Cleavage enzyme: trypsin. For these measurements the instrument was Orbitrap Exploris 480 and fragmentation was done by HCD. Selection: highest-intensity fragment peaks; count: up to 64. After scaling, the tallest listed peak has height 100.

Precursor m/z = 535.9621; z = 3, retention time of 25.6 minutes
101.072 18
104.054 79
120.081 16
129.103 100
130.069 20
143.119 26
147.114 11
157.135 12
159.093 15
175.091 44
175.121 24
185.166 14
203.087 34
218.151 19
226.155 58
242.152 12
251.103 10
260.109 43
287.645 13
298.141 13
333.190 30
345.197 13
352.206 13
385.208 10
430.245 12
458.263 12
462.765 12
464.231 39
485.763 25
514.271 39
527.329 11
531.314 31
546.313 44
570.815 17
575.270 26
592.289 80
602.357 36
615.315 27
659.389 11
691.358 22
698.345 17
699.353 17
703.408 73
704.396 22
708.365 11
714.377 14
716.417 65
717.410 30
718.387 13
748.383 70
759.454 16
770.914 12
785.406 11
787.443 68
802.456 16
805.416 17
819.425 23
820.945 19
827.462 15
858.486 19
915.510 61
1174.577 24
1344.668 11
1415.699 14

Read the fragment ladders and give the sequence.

Precursor record: m/z 535.9621 | charge 3+ | neutral mass 1604.864 Da.

The y series is read from the C-terminus and starts from water plus a proton (19.018):
y1 175.121: +156.103 = R
y3 333.190: +158.069 = a gap consistent with A + S, or G + T
y4 464.231: +131.041 = M
y5 592.289: +128.058 = Q
y6 691.358: +99.069 = V
y7 748.383: +57.025 = G
y8 819.425: +71.042 = A
Difference between MH+ and the last y ion: 786.45 = residues not identified by this step

b series read N-terminus first; origin at a proton (1.007):
b? 546.313: +545.306 = residues not identified by this step
b? 659.389: +113.076 = L/I
b? 716.417: +57.028 = G
b? 787.443: +71.026 = A
b? 858.486: +71.043 = A
b? 915.510: +57.024 = G

Result: {545.306}LGAAGVQM{158.069}R, incomplete where a mass is shown. Read L as L or I.

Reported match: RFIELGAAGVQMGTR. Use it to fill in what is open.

545.306 Da is RFIE, whose residues add up to 545.296.
158.069 Da is GT, whose residues add up to 158.069.
Peptide mass: 1604.846 Da (calculated).

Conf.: high
Peak identities: Imm-Q = 101.072, Imm-M = 104.054, Imm-F = 120.081, y(1) = 175.121, int(LGA) = 242.152, int(QM) = 260.109, y(5)-H2O++ = 287.645, y(3) = 333.190, b(9)++ = 458.263, y(4) = 464.231, b(4) = 546.313, y(5)-NH3 = 575.270, y(5) = 592.289, b(5) = 659.389, y(6) = 691.358, b(6) = 716.417, y(7) = 748.383, a(7) = 759.454, b(7) = 787.443, y(8) = 819.425, b(8) = 858.486, b(9) = 915.510